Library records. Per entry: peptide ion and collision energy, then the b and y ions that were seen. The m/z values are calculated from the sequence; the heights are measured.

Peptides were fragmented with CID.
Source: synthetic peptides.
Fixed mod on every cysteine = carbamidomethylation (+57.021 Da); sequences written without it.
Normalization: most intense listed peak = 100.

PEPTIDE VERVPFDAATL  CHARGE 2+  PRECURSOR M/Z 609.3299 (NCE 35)
  543.783 = 100 = b(10)(2+)
  985.510 = 24 = b(9)
  493.259 = 13 = b(9)(2+)
  484.288 = 11 = b(4)
  1086.558 = 9 = b(10)
  233.150 = 8 = y(2)
  734.372 = 8 = y(7)
  914.473 = 7 = b(8)
  843.436 = 5 = b(7)
  728.409 = 3 = b(6)
  385.219 = 2 = b(3)
  457.740 = 2 = b(8)(2+)
  581.341 = 2 = b(5)
  833.440 = 2 = y(8)
  304.187 = 1 = y(3)
  989.541 = 1 = y(9)

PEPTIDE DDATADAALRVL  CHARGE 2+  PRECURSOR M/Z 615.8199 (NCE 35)
  571.393 = 100 = y(5)
  500.355 = 46 = y(4)
  1000.469 = 29 = b(10)
  550.273 = 26 = b(11)(2+)
  387.271 = 10 = y(3)
  231.170 = 8 = y(2)
  844.368 = 8 = b(9)
  929.541 = 7 = y(9)
  558.306 = 6 = y(11)(2+)
  731.284 = 5 = b(8)
  757.457 = 5 = y(7)
  1099.538 = 5 = b(11)
  465.274 = 4 = y(9)(2+)
  828.494 = 4 = y(8)
  589.210 = 3 = b(6)
  642.430 = 3 = y(6)
  403.146 = 2 = b(4)
  474.183 = 2 = b(5)
  660.247 = 2 = b(7)
  302.098 = 1 = b(3)

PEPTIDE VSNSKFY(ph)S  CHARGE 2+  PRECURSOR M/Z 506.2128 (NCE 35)
  453.691 = 100 = b(7)(2+)
  825.318 = 97 = y(6)
  663.346 = 49 = b(6)
  906.376 = 43 = b(7)
  912.350 = 37 = y(7)
  349.080 = 36 = y(2)
  496.148 = 25 = y(3)
  711.275 = 25 = y(5)
  187.108 = 21 = b(2)
  624.243 = 13 = y(4)
  413.163 = 11 = y(6)(2+)
  456.679 = 11 = y(7)(2+)
  388.183 = 9 = b(4)
  516.278 = 8 = b(5)
  301.151 = 3 = b(3)
  332.177 = 1 = b(6)(2+)

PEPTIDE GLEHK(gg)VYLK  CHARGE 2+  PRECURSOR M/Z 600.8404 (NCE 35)
  451.266 = 100 = y(6)(2+)
  1054.568 = 81 = b(8)
  764.466 = 63 = y(5)
  778.421 = 51 = b(6)
  423.260 = 48 = y(3)
  941.484 = 47 = b(7)
  901.525 = 42 = y(6)
  522.329 = 37 = y(4)
  572.330 = 36 = y(8)(2+)
  679.352 = 25 = b(5)
  437.214 = 20 = b(4)
  260.197 = 19 = y(2)
  527.788 = 19 = b(8)(2+)
  515.788 = 16 = y(7)(2+)
  1030.568 = 14 = y(7)
  471.246 = 11 = b(7)(2+)
  389.714 = 5 = b(6)(2+)
  300.155 = 2 = b(3)

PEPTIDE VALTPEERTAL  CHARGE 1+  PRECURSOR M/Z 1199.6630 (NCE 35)
  589.330 = 100 = y(5)
  896.484 = 77 = b(8)
  815.426 = 53 = y(7)
  460.288 = 45 = y(4)
  1068.568 = 42 = b(10)
  997.531 = 24 = b(9)
  1029.557 = 15 = y(9)
  916.473 = 12 = y(8)
  482.297 = 2 = b(5)
  611.340 = 2 = b(6)
  1100.595 = 2 = y(10)
  740.383 = 1 = b(7)

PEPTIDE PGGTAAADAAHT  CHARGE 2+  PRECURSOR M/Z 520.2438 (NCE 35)
  460.715 = 100 = b(11)(2+)
  656.300 = 67 = y(7)
  585.263 = 60 = y(6)
  455.225 = 43 = b(6)
  727.337 = 41 = y(8)
  641.289 = 34 = b(8)
  399.199 = 30 = y(4)
  514.226 = 27 = y(5)
  443.207 = 22 = y(10)(2+)
  885.406 = 21 = y(10)
  783.363 = 19 = b(10)
  942.428 = 17 = y(11)
  313.151 = 16 = b(4)
  257.124 = 13 = y(2)
  384.188 = 13 = b(5)
  212.103 = 10 = b(3)
  414.696 = 8 = y(9)(2+)
  328.162 = 6 = y(3)
  712.326 = 6 = b(9)
  828.385 = 5 = y(9)
  155.081 = 3 = b(2)
  293.135 = 2 = y(6)(2+)
  526.262 = 2 = b(7)
  328.654 = 1 = y(7)(2+)

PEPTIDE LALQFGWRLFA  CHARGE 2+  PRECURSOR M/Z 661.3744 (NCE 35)
  616.851 = 100 = b(10)(2+)
  1085.625 = 42 = b(9)
  543.316 = 39 = b(9)(2+)
  749.409 = 28 = y(6)
  896.478 = 28 = y(7)
  972.541 = 23 = b(8)
  486.774 = 22 = b(8)(2+)
  506.309 = 16 = y(4)
  573.340 = 16 = b(5)
  630.361 = 12 = b(6)
  816.440 = 12 = b(7)
  692.388 = 11 = y(5)
  426.271 = 9 = b(4)
  237.123 = 7 = y(2)
  350.207 = 5 = y(3)
  604.832 = 5 = y(10)(2+)
  569.314 = 3 = y(9)(2+)

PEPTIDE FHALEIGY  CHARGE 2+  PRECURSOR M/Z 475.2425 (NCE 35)
  711.382 = 100 = b(6)
  768.404 = 80 = b(7)
  239.103 = 70 = y(2)
  182.081 = 53 = y(1)
  598.298 = 40 = b(5)
  352.187 = 30 = y(3)
  384.706 = 8 = b(7)(2+)
  356.172 = 6 = b(3)
  285.135 = 3 = b(2)
  469.256 = 3 = b(4)
  481.229 = 2 = y(4)
  594.313 = 2 = y(5)
  665.350 = 2 = y(6)

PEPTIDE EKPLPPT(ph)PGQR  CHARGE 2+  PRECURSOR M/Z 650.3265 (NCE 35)
  457.252 = 100 = y(4)
  832.371 = 85 = y(7)
  303.178 = 67 = y(2)
  638.266 = 55 = y(5)
  521.758 = 50 = y(9)(2+)
  416.689 = 45 = y(7)(2+)
  468.282 = 32 = b(4)
  1042.508 = 27 = y(9)
  565.334 = 21 = b(5)
  331.697 = 13 = b(6)(2+)
  258.145 = 11 = b(2)
  470.731 = 10 = b(8)(2+)
  843.401 = 10 = b(7)
  563.271 = 9 = b(10)(2+)
  735.319 = 9 = y(6)
  422.204 = 8 = b(7)(2+)
  499.241 = 8 = b(9)(2+)
  368.163 = 7 = y(6)(2+)
  473.231 = 7 = y(8)(2+)
  283.171 = 5 = b(5)(2+)
  355.198 = 5 = b(3)
  360.199 = 4 = y(3)
  945.455 = 4 = y(8)
  1125.534 = 4 = b(10)
  1170.603 = 4 = y(10)
  319.637 = 2 = y(5)(2+)

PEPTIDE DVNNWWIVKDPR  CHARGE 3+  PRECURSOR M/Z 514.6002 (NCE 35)
  272.172 = 100 = y(2)
  664.349 = 66 = y(10)(2+)
  635.814 = 57 = b(10)(2+)
  457.266 = 22 = y(7)(2+)
  215.103 = 14 = b(2)
  607.327 = 14 = y(9)(2+)
  913.525 = 8 = y(7)
  329.146 = 6 = b(3)
  629.268 = 6 = b(5)
  815.347 = 6 = b(6)
  175.119 = 5 = y(1)
  387.199 = 5 = y(3)
  578.301 = 5 = b(9)(2+)
  443.188 = 4 = b(4)
  684.341 = 3 = b(11)(2+)
  614.362 = 2 = y(5)
  258.150 = 1 = y(4)(2+)
  550.306 = 1 = y(8)(2+)
  713.883 = 1 = y(11)(2+)
  1027.500 = 1 = b(8)

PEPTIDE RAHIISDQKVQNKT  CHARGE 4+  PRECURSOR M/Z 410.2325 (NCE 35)
  397.219 = 100 = b(7)(2+)
  524.275 = 86 = y(9)(2+)
  365.204 = 50 = b(3)
  580.817 = 38 = y(10)(2+)
  478.288 = 37 = b(4)
  423.246 = 29 = y(7)(2+)
  525.296 = 29 = b(9)(2+)
  296.190 = 23 = b(5)(2+)
  506.955 = 19 = b(13)(3+)
  239.648 = 16 = b(4)(2+)
  480.759 = 14 = y(8)(2+)
  383.556 = 10 = b(10)(3+)
  339.706 = 8 = b(6)(2+)
  387.547 = 8 = y(10)(3+)
  282.500 = 7 = y(7)(3+)
  461.249 = 6 = b(8)(2+)
  464.257 = 5 = b(12)(3+)
  183.106 = 4 = b(3)(2+)
  295.169 = 4 = y(5)(2+)
  589.330 = 4 = y(5)
  637.359 = 4 = y(11)(2+)
  226.806 = 3 = b(6)(3+)
  228.146 = 3 = b(2)
  362.203 = 3 = y(3)
  425.242 = 3 = y(11)(3+)
  426.242 = 3 = b(11)(3+)
  470.928 = 3 = y(12)(3+)
  490.262 = 3 = y(4)
  591.373 = 3 = b(5)
  638.860 = 3 = b(11)(2+)
  695.881 = 3 = b(12)(2+)
  120.066 = 2 = y(1)
  349.852 = 2 = y(9)(3+)
  350.533 = 2 = b(9)(3+)
  359.216 = 2 = y(6)(2+)
  494.607 = 2 = y(13)(3+)
  248.160 = 1 = y(2)
  320.842 = 1 = y(8)(3+)
  574.830 = 1 = b(10)(2+)
  793.432 = 1 = b(7)